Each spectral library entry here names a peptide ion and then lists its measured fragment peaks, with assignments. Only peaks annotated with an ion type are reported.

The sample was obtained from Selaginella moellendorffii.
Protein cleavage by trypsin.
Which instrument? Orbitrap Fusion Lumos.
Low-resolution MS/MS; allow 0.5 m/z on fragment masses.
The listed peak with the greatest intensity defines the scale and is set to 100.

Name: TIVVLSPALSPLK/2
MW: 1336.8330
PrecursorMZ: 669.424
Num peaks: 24
314.28 13 b3
357.33 8 y3
413.38 16 b4
444.39 23 y4
508.55 14 b5-18
526.46 28 b5
562.61 27 y11(2+)
595.54 13 b6-18
613.59 24 b6
660.74 78 p-18(2+)
725.64 53 y7
726.63 17 y7 isotope
812.68 100 y8
813.67 22 y8 isotope
894.77 24 b9
895.79 9 b9 isotope
908.73 10 y9-17
925.77 55 y9
926.78 25 y9 isotope
981.82 11 b10
1024.90 50 y10
1025.86 20 y10 isotope
1123.96 50 y11
1124.96 24 y11 isotope
Estimated confidence: confident, 99%